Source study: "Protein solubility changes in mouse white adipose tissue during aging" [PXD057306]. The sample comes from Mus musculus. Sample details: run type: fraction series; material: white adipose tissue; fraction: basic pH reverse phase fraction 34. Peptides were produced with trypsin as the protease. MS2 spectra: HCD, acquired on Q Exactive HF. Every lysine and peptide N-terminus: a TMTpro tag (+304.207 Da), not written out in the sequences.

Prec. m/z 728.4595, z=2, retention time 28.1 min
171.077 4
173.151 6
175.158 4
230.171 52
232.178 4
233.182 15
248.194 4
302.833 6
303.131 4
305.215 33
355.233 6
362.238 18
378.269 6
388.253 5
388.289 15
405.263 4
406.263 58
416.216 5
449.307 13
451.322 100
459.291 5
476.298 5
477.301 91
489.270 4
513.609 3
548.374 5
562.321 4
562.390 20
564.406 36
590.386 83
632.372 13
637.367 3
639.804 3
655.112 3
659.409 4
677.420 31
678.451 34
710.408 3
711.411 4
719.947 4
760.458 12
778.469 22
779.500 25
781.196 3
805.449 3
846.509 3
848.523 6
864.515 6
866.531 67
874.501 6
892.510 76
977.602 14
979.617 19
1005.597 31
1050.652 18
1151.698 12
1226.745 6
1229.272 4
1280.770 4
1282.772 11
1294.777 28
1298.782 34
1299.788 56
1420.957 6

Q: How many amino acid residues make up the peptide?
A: It contains 8 residues.

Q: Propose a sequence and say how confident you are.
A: TAISTNIK - high, 99%

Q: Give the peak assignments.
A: 303.131 -> int STN | 305.215 -> intact tag | 378.269 -> a(1) | 406.263 -> b(1) | 416.216 -> int ISTN | 449.307 -> a(2) | 451.322 -> y(1) | 459.291 -> b(2)-18 | 477.301 -> b(2) | 562.390 -> a(3) | 564.406 -> y(2) | 590.386 -> b(3) | 659.409 -> b(4)-18 | 677.420 -> b(4) | 678.451 -> y(3) | 719.947 -> precursor-17^2 | 760.458 -> b(5)-18 | 778.469 -> b(5) | 779.500 -> y(4) | 848.523 -> y(5)-18 | 864.515 -> a(6) | 866.531 -> y(5) | 874.501 -> b(6)-18 | 892.510 -> b(6) | 977.602 -> a(7) | 979.617 -> y(6) | 1005.597 -> b(7) | 1050.652 -> y(7)